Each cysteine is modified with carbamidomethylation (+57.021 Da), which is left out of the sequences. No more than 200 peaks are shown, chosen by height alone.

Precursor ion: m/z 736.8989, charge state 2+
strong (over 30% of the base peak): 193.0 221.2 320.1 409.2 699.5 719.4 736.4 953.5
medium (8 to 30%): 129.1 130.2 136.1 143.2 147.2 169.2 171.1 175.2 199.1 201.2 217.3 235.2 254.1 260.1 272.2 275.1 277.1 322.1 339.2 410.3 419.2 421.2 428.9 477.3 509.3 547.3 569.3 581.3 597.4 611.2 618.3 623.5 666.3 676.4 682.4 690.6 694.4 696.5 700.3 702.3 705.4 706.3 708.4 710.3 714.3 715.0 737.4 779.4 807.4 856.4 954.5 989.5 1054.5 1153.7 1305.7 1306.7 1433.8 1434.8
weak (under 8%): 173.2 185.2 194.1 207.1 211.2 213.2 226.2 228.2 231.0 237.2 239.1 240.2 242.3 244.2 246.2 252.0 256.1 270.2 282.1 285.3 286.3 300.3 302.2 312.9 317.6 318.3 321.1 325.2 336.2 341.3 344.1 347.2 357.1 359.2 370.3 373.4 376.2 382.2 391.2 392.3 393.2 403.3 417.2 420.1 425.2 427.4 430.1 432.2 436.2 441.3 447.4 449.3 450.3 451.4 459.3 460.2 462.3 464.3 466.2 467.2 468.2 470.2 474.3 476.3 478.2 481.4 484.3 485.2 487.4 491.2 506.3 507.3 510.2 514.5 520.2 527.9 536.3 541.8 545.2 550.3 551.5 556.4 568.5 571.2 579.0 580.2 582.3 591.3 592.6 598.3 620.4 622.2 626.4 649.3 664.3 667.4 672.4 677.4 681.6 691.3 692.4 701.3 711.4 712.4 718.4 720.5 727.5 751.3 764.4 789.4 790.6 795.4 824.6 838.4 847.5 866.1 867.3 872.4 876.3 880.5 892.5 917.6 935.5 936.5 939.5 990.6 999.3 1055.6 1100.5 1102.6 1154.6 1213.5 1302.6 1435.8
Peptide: GYVVTPHTMNLLK, 99%
Modifications: none
Molecular formula: C67H109N17O18S
Calculated mass: 1471.7857 Da
Mass error: -1.7 ppm
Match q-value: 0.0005
Species: Homo sapiens
Neutral mass: 1471.783 Da
Peptide ends: one end was not made by the enzyme
Labelled peaks:
y1 +K: 147.2
y2 +L: 260.1
y4 +NL: 487.4
y5 +M: 618.3
y6 +T: 719.4
y7 +H: 856.4
y7 2+: 428.9
y8 +P: 953.5
y8 2+: 477.3
y9 +T: 1054.5
y10 +V: 1153.7
y12 2+ +YV: 708.4
b2 +GY: 221.2
b3 +V: 320.1
b4 +V: 419.2
b5 +T: 520.2
b10: 1100.5
b11 +L: 1213.5
y1-H2O: 129.1
y8-NH3: 936.5
y12-H2O 2+: 699.5
b3-H2O: 302.2
a2: 193.0
a4: 391.2
imm Y: 136.1
b4 isotope: 420.1
y6 isotope: 720.5
y8 isotope: 954.5
y9 isotope: 1055.6
y10 isotope: 1154.6

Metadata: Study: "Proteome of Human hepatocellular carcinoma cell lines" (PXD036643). Organism(s): Homo sapiens. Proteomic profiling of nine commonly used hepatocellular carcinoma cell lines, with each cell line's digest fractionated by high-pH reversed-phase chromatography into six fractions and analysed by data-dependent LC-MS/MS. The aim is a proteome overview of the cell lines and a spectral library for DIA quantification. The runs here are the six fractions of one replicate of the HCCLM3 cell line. Sample details: run type: fraction series; strain: HCCLM3; material: cultured cells; health: hepatocellular carcinoma; medium: DMEM with 10% fetal bovine serum; extract: whole-cell lysate tryptic peptides, high-pH reversed-phase fractionated; fraction: 6. Proteins were cut into peptides with trypsin. Data were collected with HCD fragmentation on Q Exactive HF. Expect fragment mass errors of up to 0.5 m/z.